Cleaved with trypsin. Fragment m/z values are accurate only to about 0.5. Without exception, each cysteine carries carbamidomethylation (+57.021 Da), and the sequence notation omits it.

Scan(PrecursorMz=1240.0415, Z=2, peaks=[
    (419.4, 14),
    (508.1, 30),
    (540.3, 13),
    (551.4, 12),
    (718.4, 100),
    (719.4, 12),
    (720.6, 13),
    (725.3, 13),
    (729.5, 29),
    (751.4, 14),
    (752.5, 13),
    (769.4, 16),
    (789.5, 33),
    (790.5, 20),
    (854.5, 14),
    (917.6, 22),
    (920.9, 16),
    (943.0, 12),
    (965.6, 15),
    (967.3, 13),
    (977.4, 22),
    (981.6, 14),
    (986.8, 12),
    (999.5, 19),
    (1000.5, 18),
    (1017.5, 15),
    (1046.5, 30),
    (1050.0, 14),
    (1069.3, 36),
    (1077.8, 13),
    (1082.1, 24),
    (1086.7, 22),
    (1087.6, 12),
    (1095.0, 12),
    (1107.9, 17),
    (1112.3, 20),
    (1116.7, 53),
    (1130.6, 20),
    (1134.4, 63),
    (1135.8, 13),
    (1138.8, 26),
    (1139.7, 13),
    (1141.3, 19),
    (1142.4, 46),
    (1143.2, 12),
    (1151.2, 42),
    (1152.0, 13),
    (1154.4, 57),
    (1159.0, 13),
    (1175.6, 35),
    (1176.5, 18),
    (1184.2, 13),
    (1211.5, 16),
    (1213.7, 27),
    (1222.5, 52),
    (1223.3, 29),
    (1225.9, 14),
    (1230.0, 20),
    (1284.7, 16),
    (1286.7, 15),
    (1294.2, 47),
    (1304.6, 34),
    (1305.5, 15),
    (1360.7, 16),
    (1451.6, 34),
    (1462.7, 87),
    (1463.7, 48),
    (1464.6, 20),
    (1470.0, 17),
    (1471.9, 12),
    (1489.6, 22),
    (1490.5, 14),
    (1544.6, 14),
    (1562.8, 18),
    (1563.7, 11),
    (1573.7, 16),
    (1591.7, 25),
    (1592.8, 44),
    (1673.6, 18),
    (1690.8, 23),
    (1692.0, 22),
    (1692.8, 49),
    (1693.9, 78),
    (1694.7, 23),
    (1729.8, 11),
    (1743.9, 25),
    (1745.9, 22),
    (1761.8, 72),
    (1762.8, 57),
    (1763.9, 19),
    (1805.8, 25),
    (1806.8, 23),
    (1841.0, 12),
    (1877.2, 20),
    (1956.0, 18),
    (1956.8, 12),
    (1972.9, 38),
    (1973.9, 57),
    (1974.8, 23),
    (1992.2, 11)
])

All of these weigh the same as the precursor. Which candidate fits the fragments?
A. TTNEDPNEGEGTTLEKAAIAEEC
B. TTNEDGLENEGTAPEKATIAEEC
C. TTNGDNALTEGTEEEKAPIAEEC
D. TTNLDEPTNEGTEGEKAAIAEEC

C, sequence TTNGDNALTEGTEEEKAPIAEEC.

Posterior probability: 0.99
Explained peaks:
y4: 508.1
y6: 718.4
y7: 789.5
y8: 917.6
y9: 1046.5
y11: 1304.6
y13: 1462.7
y14: 1591.7
y15: 1692.8
y16: 1805.8
y20^2: 1082.1
b10: 1017.5
b15: 1562.8
b16: 1690.8
b17: 1761.8
b22^2: 1151.2
y18-NH3: 1973.9
b8-H2O: 769.4
b10-H2O: 999.5
b17-H2O: 1743.9
y10 or b12: 1175.6
b13-H2O or y11-H2O: 1286.7
y6 M+1: 719.4
y7 M+1: 790.5
y11 M+1: 1305.5
y13 M+1: 1463.7
b15 M+1: 1563.7
b16 M+1: 1692.0
b17 M+1: 1762.8
y16 M+1: 1806.8
y18-NH3 M+1: 1974.8